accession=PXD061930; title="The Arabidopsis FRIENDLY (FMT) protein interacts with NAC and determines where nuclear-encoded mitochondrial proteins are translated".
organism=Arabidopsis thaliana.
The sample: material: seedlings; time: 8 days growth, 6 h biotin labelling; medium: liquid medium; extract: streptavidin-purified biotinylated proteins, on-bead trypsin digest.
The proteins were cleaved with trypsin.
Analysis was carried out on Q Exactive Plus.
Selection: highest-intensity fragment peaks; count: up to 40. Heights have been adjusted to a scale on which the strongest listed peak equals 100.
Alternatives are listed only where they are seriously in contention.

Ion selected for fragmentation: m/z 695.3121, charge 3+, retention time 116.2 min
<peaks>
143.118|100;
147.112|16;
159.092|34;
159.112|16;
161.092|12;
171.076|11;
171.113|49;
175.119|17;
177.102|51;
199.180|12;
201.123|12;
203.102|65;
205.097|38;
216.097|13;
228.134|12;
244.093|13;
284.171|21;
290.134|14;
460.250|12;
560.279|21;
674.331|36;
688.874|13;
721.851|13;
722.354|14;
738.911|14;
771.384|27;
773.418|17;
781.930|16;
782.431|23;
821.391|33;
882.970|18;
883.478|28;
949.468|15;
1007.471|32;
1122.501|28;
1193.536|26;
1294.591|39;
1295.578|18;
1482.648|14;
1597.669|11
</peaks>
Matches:
  AVTSQDGMTADWFNFEHK [0.99]
Mods: none | Chemical formula: C92H130N24O30S | Mass error: +1.9 ppm | Intensity explained: 51% | Cleavages seen: 12 of 17 | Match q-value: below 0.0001
Fragment assignments: 143.118 a2 | 147.112 y1 | 159.092 Imm-W | 171.113 b2 | 201.123 VT internal | 216.097 SQ internal | 244.093 QD internal | 284.171 y2 | 560.279 y4 | 674.331 y5 | 821.391 y6 | 1007.471 y7 | 1122.501 y8 | 1193.536 y9 | 1294.591 y10 | 1482.648 y12 | 1597.669 y13